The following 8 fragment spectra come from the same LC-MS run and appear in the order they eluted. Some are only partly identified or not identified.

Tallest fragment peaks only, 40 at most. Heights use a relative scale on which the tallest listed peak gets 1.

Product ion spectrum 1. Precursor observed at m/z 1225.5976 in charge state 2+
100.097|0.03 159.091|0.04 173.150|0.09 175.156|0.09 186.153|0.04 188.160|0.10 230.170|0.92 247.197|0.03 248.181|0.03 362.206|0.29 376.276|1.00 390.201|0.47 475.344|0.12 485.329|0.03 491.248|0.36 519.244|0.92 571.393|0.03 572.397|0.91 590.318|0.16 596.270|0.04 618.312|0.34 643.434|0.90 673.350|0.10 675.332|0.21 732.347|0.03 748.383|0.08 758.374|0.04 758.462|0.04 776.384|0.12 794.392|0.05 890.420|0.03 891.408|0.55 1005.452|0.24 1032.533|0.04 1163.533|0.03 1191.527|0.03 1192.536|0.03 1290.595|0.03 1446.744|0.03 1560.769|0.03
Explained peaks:
m/z 376.28: y1
m/z 475.34: y2
m/z 572.40: y3
m/z 643.43: y4
m/z 758.46: y5
m/z 1032.53: y7
m/z 1560.77: y11
m/z 390.20: b1
m/z 519.24: b2
m/z 618.31: b3
m/z 675.33: b4
m/z 776.38: b5
m/z 890.42: b6
m/z 1005.45: b7
m/z 1191.53: b8
m/z 1290.60: b9
m/z 758.37: b5-H2O
m/z 362.21: a1
m/z 491.25: a2
m/z 590.32: a3
m/z 748.38: a5
m/z 1163.53: a8
m/z 159.09: W immonium
m/z 230.17: intact tag
m/z 1192.54: b8 13C
Likeliest peptide: [+229.1629]-C[+57.0215]EVGTNN[+0.9840]WVQC[+57.0215]NDAPVK[+229.1629] - possible or [+229.1629]-C[+57.0215]EVGTN[+0.9840]NWVQC[+57.0215]NDAPVK[+229.1629] - possible
These differ only in where the modification sits.
Observed mass: 2449.181 Da

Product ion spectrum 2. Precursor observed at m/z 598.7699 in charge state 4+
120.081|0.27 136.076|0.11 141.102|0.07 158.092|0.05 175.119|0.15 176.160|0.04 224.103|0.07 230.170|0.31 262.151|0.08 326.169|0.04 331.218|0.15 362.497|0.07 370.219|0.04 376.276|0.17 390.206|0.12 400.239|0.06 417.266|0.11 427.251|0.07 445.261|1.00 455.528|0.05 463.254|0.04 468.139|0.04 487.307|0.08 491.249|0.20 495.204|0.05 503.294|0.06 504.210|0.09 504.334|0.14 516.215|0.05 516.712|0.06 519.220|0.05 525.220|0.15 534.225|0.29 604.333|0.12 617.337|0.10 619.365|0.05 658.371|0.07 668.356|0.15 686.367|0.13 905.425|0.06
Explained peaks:
m/z 175.12: y1
m/z 262.15: y2
m/z 390.21: y3
m/z 503.29: y4
m/z 617.34: y5
m/z 534.23: y9(2+)
m/z 516.22: y18(4+)
m/z 331.22: b1
m/z 445.26: b2
m/z 686.37: b5
m/z 158.09: y1-NH3
m/z 525.22: y9-H2O(2+)
m/z 427.25: b2-H2O
m/z 668.36: b5-H2O
m/z 417.27: a2
m/z 658.37: a5
m/z 120.08: F immonium
m/z 136.08: Y immonium
m/z 230.17: intact tag
Likeliest peptide: [+229.1629]-TNPGSVFDYDPAEDNIQSR plus a calcium ion in place of two protons (+37.947 Da), site not determined - probable
Observed mass: 2391.050 Da

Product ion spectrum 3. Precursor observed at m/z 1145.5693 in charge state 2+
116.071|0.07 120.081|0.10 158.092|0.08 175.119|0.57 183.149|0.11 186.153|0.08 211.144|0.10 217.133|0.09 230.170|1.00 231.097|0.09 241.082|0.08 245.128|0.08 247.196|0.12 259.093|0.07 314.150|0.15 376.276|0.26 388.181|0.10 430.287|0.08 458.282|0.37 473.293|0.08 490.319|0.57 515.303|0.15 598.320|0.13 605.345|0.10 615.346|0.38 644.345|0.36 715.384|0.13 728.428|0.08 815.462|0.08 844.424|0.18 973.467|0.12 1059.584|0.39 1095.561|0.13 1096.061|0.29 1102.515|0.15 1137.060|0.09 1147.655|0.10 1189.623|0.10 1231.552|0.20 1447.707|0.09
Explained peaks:
m/z 175.12: y1
m/z 615.35: y5
m/z 728.43: y6
m/z 815.46: y7
m/z 1059.58: y9
m/z 458.28: b1
m/z 515.30: b2
m/z 644.35: b3
m/z 715.38: b4
m/z 844.42: b5
m/z 973.47: b6
m/z 1102.52: b7
m/z 1231.55: b8
m/z 158.09: y1-NH3
m/z 388.18: y3-NH3
m/z 598.32: y5-NH3
m/z 430.29: a1
m/z 1137.06: parent-NH3(2+)
m/z 183.15: int. LP-CO
m/z 211.14: int. LP
m/z 217.13: int. PF-CO
m/z 231.10: int. TE
m/z 241.08: int. EE-H2O
m/z 245.13: int. PF
m/z 259.09: int. EE
m/z 120.08: F immonium
m/z 230.17: intact tag
Likeliest peptide: [+229.1629]-K[+100.0160]GEAEEEEPFSLPLTER - probable
Modified residues: a TMT 6/10/11-plex tag on the N-terminus and succinylation on K1 | Observed mass: 2289.124 Da

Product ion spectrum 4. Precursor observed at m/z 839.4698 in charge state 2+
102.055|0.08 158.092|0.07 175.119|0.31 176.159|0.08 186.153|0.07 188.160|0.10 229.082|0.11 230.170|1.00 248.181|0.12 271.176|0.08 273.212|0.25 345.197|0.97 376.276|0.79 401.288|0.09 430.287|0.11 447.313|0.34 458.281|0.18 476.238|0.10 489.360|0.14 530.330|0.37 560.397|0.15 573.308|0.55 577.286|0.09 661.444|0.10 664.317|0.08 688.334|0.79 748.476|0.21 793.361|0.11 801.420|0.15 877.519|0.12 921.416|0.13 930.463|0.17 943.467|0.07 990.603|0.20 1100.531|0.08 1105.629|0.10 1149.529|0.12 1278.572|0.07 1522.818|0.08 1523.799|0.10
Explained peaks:
m/z 376.28: y1
m/z 447.31: y2
m/z 560.40: y3
m/z 661.44: y4
m/z 748.48: y5
m/z 877.52: y6
m/z 990.60: y7
m/z 1105.63: y8
m/z 345.20: b1
m/z 458.28: b2
m/z 573.31: b3
m/z 688.33: b4
m/z 801.42: b5
m/z 930.46: b6
m/z 1100.53: b8-H2O
m/z 430.29: a2
m/z 102.06: E immonium
m/z 230.17: intact tag
Likeliest peptide: [+229.1629]-DIDDLESTLAK[+229.1629] - likely
Observed mass: 1676.925 Da

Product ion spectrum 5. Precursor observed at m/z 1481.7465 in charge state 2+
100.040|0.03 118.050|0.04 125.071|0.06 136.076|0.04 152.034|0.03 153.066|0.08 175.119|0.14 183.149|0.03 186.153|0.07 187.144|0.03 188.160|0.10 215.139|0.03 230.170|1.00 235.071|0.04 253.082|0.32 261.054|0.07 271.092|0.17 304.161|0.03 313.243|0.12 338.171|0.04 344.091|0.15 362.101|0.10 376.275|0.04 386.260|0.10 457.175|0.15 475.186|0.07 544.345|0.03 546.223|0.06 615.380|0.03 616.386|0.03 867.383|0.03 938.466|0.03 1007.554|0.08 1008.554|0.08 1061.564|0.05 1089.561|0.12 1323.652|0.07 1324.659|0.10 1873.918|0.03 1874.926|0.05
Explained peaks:
m/z 175.12: y1
m/z 304.16: y2
m/z 1007.55: y8
m/z 1323.65: y12
m/z 1873.92: y17
m/z 1089.56: b6
m/z 1061.56: a6
m/z 136.08: Y immonium
m/z 230.17: intact tag
m/z 1008.55: y8 13C
m/z 1324.66: y12 13C
m/z 1874.93: y17 13C
Likeliest peptide: [+229.1629]-C[+57.0215]TLAWK[+100.0160]PPLQDGGSDITNYIVER - possible
Observed mass: 2961.478 Da

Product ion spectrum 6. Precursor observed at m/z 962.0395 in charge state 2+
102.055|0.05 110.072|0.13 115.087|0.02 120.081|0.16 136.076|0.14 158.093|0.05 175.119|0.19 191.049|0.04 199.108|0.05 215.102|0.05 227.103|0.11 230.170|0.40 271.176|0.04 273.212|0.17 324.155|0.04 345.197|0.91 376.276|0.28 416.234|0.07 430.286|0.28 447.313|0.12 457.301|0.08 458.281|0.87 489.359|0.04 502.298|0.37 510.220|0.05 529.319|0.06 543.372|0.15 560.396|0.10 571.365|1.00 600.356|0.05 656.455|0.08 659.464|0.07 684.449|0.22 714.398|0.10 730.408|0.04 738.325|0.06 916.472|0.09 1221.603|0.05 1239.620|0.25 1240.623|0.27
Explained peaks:
m/z 175.12: y1
m/z 502.30: y4
m/z 730.41: y6
m/z 916.47: y8
m/z 1239.62: y11
m/z 345.20: b1
m/z 458.28: b2
m/z 571.37: b3
m/z 684.45: b4
m/z 158.09: y1-NH3
m/z 271.18: y2-NH3
m/z 1221.60: y11-H2O
m/z 430.29: a2
m/z 543.37: a3
m/z 656.46: a4
m/z 199.11: int. PE-CO
m/z 215.10: int. AE[+14.0157]
m/z 227.10: int. PE
m/z 324.16: int. PPE
m/z 510.22: int. PPEGE
m/z 102.06: E immonium
m/z 230.17: intact tag
m/z 1240.62: y11 13C
Likeliest peptide: [+229.1629]-DILIPPEGELDAE[+14.0157]LR - probable
Modified residues: a TMT 6/10/11-plex tag on the N-terminus and methylation on E13 | Observed mass: 1922.064 Da

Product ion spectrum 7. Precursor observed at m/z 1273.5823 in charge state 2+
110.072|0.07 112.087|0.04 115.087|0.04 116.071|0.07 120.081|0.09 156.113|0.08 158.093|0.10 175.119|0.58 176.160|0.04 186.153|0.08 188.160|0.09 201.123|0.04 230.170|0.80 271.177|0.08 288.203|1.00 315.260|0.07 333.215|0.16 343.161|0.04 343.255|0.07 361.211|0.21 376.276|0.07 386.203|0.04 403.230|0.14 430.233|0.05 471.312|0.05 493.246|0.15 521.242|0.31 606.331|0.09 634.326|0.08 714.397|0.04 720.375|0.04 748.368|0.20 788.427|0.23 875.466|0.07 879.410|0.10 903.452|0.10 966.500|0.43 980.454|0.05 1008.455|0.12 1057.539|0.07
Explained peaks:
m/z 175.12: y1
m/z 288.20: y2
m/z 403.23: y3
m/z 788.43: y7
m/z 903.45: y8
m/z 361.21: b1
m/z 521.24: b2
m/z 634.33: b3
m/z 748.37: b4
m/z 879.41: b5
m/z 1008.46: b6
m/z 158.09: y1-NH3
m/z 271.18: y2-NH3
m/z 386.20: y3-NH3
m/z 333.22: a1
m/z 493.25: a2
m/z 606.33: a3
m/z 720.38: a4
m/z 980.45: a6
m/z 343.16: int. LND
m/z 112.09: R-NH3 immonium
m/z 120.08: F immonium
m/z 230.17: intact tag
Likeliest peptide: [+229.1629]-MC[+57.0215]INMEWGAFGDDGTLNDIR picked at isotope +2 - confident
Modified residues: a TMT 6/10/11-plex tag on the N-terminus and carbamidomethylation on C2 | Observed mass: 2545.150 Da (M+2 peak)

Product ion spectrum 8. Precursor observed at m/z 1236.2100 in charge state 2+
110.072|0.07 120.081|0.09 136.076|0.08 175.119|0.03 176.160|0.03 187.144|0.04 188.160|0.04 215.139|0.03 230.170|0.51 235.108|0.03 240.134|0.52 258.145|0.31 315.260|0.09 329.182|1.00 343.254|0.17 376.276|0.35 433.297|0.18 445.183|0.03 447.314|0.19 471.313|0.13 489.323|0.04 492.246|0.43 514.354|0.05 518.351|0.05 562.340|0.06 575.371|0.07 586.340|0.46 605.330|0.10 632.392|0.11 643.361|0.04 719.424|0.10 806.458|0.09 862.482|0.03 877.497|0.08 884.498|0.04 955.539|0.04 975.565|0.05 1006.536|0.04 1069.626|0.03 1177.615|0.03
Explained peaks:
m/z 376.28: y1
m/z 433.30: y2
m/z 562.34: y3
m/z 862.48: y6
m/z 975.57: y7
m/z 1177.62: y9
m/z 343.25: b1
m/z 471.31: b2
m/z 586.34: b3
m/z 643.36: b4
m/z 884.50: b6
m/z 955.54: b7
m/z 315.26: a1
m/z 230.17: intact tag
Likeliest peptide: [+229.1629]-LQN[+0.9840]GLQALLISDLSNVEGK[+229.1629] - confident
Modified residues: a TMT 6/10/11-plex tag on the N-terminus, deamidation on N3 and a TMT 6/10/11-plex tag on K19 | Observed mass: 2470.405 Da

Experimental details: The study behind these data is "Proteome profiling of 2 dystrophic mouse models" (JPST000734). Sample origin: Mus musculus. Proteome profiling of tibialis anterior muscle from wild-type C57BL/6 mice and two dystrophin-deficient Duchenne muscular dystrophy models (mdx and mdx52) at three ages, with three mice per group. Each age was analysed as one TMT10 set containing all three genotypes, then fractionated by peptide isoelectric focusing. Sample conditions: strain: C57BL/6 background; material: tibialis anterior muscle; health: mixed: healthy and Duchenne muscular dystrophy models; multiplexed genotypes: wild type, mdx, mdx52 (3 mice each); fraction: IEF fraction 07. The digest was prepared with trypsin. Instrument and fragmentation method: Q Exactive, HCD.